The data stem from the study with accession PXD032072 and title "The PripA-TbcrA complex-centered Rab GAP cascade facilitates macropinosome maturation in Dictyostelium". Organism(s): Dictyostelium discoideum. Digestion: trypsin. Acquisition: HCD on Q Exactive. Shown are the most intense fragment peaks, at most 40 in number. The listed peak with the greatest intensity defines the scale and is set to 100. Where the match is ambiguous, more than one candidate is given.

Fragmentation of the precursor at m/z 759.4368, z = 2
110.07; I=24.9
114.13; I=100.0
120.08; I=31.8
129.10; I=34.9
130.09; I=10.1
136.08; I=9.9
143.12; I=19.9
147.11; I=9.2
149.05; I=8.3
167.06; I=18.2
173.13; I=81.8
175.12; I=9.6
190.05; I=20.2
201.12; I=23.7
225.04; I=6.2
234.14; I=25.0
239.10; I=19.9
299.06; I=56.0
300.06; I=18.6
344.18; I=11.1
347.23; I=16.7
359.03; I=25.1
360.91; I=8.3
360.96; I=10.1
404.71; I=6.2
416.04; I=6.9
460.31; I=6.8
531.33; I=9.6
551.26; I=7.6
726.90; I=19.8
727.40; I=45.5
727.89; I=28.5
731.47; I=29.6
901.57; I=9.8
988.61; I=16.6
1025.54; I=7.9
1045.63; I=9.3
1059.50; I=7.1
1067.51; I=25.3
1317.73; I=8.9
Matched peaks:
| m/z | ion |
|---|---|
| 147.11 | y1 |
| 234.14 | y2 |
| 347.23 | y3 |
| 460.31 | y4 |
| 731.47 | y7 |
| 901.57 | y9 |
| 988.61 | y10 |
| 1045.63 | y11 |
| 1317.73 | y15 |
| 201.12 | b2 |
| 129.10 | y1-H2O |
| 130.09 | y1-NH3 |
| 173.13 | a2 |
Leading candidate: SIGGGTGSGLGTLLISK
Certainty: near certain
Matched intensity: 33%
Cleavages seen: 9 of 16
Organism: Dictyostelium discoideum
Precursor neutral mass: 1516.859 Da
Residues the ladder does not order: S1-I2, G3-T6, G9-L10, G11-L13